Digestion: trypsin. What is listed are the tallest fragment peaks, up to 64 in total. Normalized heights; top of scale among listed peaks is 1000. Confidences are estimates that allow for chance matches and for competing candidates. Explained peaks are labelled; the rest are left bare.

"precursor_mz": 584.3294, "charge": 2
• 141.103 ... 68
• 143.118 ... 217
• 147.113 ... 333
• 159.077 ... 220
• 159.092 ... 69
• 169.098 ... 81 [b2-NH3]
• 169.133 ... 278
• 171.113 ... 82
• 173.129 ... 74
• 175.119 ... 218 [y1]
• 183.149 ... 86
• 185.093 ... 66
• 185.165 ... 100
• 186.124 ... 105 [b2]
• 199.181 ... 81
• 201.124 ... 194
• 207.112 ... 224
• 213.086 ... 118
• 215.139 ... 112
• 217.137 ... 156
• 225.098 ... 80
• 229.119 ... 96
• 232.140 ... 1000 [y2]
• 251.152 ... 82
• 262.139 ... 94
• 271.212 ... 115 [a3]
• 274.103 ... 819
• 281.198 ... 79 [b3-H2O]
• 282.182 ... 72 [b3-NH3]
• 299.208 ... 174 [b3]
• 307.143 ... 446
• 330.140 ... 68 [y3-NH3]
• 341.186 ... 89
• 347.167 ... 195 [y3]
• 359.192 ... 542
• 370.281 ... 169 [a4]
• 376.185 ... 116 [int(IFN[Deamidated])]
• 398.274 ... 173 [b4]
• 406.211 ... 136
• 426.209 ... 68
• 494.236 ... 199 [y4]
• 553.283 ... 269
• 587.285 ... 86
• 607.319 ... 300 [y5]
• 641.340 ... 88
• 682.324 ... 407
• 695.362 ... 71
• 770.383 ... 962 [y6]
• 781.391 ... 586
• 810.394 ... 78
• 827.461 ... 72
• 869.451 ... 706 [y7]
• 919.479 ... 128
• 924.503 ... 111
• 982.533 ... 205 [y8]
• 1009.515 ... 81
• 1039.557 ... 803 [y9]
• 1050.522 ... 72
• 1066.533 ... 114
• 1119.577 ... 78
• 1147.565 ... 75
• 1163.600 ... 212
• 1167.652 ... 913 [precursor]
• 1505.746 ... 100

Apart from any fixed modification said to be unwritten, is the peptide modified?
Yes, it is modified: deamidation on N8.

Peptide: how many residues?
Peptide length = 10 residues.

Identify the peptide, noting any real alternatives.
KGIVYIFN[Deamidated]GR 0.99

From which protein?
Integrin alpha-V (ITGAV, P06756), residues 400 to 409.

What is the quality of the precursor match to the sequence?
The error is -0.5 ppm, given a calculated m/z of 584.3297.

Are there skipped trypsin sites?
1 found, after K1.

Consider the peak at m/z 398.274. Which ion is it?
m/z 398.274: b4, the first 4 residues (KGIV), charge 1+.